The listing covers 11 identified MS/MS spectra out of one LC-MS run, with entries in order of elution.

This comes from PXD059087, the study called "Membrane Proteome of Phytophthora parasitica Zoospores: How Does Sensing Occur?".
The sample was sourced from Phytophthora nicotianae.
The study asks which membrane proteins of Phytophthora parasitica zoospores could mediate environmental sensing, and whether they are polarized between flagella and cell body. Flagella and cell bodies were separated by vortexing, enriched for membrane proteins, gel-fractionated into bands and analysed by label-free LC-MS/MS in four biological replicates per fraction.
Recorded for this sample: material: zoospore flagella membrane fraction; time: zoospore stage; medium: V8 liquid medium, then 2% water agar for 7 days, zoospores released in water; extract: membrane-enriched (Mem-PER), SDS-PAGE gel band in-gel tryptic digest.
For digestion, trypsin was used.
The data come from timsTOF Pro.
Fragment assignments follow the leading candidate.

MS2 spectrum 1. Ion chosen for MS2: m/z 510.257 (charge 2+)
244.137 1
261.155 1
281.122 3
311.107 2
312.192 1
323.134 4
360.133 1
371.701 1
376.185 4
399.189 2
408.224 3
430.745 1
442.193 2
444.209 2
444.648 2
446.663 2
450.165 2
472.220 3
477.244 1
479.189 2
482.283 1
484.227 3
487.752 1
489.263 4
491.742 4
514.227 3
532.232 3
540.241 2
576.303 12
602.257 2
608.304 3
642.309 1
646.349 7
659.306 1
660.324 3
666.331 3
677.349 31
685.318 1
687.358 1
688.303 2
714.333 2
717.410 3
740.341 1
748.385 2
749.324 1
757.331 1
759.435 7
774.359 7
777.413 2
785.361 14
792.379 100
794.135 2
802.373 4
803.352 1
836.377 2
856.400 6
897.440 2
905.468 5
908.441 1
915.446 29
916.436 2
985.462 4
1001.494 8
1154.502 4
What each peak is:
261.155  y2
376.185  y3
489.263  y4
576.303  y5
677.349  y6
792.379  y7
905.468  y8
444.209  b4
660.324  y6-NH3
774.359  y7-H2O
Possible peptides: {"NLDTSIDNK": "99%"}
Source protein: Polyadenylate-binding protein (AM587_10014816, W2N959)

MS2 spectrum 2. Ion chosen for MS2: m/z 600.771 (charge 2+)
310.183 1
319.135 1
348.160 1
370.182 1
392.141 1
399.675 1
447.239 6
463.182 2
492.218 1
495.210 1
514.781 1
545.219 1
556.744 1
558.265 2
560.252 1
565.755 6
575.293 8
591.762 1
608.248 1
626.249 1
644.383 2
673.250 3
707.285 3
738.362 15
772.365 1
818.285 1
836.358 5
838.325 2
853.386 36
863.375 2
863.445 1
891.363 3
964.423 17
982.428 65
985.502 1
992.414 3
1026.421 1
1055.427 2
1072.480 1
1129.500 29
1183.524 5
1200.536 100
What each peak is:
447.239  y3
575.293  y4
738.362  y5
853.386  y6
982.428  y7
1129.500  y8
348.160  b3
463.182  b4
626.249  b5
891.363  b7
558.265  y4-NH3
836.358  y6-NH3
964.423  y7-H2O
556.744  y8-NH3++
863.375  a7
591.762  p-H2O++
1200.536  p
Possible peptides: {"AFEDYQHYK": "99%"}

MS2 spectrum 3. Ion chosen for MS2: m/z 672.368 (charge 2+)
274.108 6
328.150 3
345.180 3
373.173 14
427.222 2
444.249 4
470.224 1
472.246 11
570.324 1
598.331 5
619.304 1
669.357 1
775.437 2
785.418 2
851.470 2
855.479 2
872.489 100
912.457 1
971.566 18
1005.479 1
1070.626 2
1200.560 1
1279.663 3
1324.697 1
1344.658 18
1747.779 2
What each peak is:
775.437  y8
872.489  y9
971.566  y10
1070.626  y11
274.108  b3
373.173  b4
472.246  b5
570.324  y6-NH3
855.479  y9-NH3
345.180  a4
444.249  a5
Possible peptides: {"SGEVVPTSQALAGK": "90%"}
Source protein: protein-disulfide reductase (AM587_10011719, W2LNX0)

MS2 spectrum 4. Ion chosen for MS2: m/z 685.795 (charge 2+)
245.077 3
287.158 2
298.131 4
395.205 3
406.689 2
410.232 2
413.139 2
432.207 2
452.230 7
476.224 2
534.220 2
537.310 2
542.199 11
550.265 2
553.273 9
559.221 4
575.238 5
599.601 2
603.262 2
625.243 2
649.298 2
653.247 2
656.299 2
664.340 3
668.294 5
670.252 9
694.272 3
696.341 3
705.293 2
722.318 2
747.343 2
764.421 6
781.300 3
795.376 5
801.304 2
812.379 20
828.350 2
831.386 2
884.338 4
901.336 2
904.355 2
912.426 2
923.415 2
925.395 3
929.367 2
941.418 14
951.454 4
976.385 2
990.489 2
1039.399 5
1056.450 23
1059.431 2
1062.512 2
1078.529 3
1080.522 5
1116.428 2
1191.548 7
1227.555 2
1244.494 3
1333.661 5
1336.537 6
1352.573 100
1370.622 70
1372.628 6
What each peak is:
395.205  y3
452.230  y4
553.273  y5
812.379  y7
406.689  y7++
941.418  y8
1056.450  y9
559.221  b4
976.385  b8
923.415  y8-H2O
1039.399  y9-NH3
413.139  b3-NH3
542.199  b4-NH3
670.252  b5-NH3
901.336  b7-H2O
Possible peptides: {"QWDEQMTGYGR": "99%"}
Source protein: Thioredoxin-like fold domain-containing protein (L916_20459, W2HX62)

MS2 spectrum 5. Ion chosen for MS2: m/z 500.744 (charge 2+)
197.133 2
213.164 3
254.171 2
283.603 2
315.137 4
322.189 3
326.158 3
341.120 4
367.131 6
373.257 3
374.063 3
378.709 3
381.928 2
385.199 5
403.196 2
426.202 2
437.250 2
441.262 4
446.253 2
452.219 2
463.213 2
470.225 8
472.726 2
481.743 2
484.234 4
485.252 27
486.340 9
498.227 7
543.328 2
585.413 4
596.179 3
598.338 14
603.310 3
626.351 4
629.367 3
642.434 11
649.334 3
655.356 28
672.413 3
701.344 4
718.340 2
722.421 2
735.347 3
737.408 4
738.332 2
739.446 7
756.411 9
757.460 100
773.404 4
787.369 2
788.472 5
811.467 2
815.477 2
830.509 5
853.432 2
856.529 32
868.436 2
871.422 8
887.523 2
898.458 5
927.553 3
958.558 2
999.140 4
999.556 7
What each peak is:
322.189  y2
485.252  y3
598.338  y4
655.356  y5
756.411  y6
378.709  y6++
871.422  y7
853.432  y7-H2O
498.227  b5-H2O
Possible peptides: {"EDTGLYFR": "99%"}

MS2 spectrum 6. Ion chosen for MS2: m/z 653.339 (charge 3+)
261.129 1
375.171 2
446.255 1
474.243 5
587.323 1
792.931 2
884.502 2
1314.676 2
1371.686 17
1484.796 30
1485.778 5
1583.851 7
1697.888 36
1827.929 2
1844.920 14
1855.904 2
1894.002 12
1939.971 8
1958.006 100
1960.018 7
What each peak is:
884.502  y8
1314.676  y12
1371.686  y13
1484.796  y14
1583.851  y15
1697.888  y16
1844.920  y17
261.129  b2
375.171  b3
474.243  b4
587.323  b5
1827.929  y17-NH3
1958.006  p
Possible peptides: {"IM[+15.9949]NVIGESVDERGPINAK": "90%"}
Source protein: ATP synthase subunit beta (AM587_10013144, W2GK80)

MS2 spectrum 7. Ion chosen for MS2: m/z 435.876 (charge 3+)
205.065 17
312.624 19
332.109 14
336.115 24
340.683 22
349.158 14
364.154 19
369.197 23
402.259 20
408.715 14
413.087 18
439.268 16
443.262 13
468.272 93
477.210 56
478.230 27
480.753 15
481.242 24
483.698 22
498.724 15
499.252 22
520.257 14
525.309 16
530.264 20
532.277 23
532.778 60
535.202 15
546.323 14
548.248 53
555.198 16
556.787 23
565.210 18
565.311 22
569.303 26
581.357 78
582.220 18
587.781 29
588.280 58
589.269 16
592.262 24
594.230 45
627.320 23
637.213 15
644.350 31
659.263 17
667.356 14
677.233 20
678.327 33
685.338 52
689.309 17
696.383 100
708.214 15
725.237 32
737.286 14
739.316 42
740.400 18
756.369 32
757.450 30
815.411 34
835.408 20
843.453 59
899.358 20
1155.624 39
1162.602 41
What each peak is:
369.197  y3
468.272  y4
581.357  y5
696.383  y6
843.453  y7
530.264  y9++
587.781  y10++
725.237  b6
332.109  internal DDT
364.154  internal DTF
Possible peptides: {"MDDTFDLVGHR": "90%"}

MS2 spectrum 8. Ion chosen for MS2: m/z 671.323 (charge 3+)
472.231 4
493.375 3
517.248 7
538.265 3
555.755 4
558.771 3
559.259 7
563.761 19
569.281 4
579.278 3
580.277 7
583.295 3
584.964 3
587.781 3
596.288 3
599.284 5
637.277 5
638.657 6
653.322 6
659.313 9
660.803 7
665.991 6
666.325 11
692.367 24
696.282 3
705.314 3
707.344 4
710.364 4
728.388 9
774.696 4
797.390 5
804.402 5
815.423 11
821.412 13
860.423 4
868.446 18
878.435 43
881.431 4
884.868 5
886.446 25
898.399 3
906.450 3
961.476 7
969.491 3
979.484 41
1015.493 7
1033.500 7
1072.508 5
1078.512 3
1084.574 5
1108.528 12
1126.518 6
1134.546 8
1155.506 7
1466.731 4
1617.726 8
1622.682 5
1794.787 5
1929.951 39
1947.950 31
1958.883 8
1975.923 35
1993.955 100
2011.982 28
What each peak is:
692.367  y6
821.412  y7
878.435  y8
979.484  y9
1126.518  y10
563.761  y10++
599.284  y11++
728.388  b6
815.423  b7
886.446  b8
1033.500  b9
517.248  b9++
1134.546  b10
596.288  b11++
660.803  b12++
804.402  y7-NH3
860.423  y8-H2O
961.476  y9-H2O
1108.528  y10-H2O
710.364  b6-H2O
868.446  b8-H2O
969.491  b9-CH4SO
1015.493  b9-H2O
558.771  b10-H2O++
559.259  b10-NH3++
587.781  b11-NH3++
1617.726  b15-H2O
2011.982  p
Possible peptides: {"ELKLDESAM[+15.9949]TGESDLMVK": "90%"}

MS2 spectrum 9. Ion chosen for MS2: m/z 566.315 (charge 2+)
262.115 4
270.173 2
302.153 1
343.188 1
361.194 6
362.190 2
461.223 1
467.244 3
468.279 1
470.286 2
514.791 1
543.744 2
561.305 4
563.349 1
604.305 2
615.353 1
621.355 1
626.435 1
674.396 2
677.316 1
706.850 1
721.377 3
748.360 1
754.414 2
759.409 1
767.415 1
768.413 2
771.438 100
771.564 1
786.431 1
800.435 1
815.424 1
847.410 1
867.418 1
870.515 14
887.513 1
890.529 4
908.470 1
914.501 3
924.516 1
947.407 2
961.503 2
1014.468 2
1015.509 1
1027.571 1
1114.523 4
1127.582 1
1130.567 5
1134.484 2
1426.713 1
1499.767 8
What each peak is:
561.305  y5
674.396  y6
771.438  y7
870.515  y8
262.115  b2
361.194  b3
754.414  y7-NH3
Possible peptides: {"NFVPISVAER": "90%"}

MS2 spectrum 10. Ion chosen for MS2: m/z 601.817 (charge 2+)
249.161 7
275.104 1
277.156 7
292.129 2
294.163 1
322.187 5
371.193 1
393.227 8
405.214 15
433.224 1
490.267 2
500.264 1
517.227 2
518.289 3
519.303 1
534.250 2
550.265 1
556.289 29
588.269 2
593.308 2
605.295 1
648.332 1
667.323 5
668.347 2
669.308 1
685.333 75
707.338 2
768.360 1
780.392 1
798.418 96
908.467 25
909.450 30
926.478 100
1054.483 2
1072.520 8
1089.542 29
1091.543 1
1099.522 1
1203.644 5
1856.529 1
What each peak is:
322.187  y2
393.227  y3
556.289  y4
685.333  y5
798.418  y6
926.478  y7
1089.542  y8
277.156  b2
405.214  b3
667.323  y5-H2O
908.467  y7-H2O
909.450  y7-NH3
1072.520  y8-NH3
249.161  a2
593.308  p-NH3++
292.129  internal YQ
371.193  internal QIE
Possible peptides: {"LYQIEYAFR": "99%"}
Source protein: Proteasome subunit alpha type (L914_09611, W2IXJ2)

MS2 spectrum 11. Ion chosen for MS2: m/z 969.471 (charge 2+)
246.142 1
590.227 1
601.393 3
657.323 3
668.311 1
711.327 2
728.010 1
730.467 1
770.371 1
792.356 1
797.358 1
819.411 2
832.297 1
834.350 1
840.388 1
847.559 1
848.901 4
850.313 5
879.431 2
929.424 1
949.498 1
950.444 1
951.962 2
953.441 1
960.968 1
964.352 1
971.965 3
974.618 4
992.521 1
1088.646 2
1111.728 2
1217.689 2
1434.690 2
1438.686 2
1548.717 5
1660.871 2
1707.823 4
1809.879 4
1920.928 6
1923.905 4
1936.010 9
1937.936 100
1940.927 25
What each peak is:
601.393  y5
974.618  y8
1088.646  y9
1217.689  y10
819.411  y13++
590.227  b5
850.313  b7
964.352  b8
832.297  b7-H2O
960.968  p-NH3++
1937.936  p
Possible peptides: {"TQAC[+57.0215]EMENPYILLVEK": "90%"}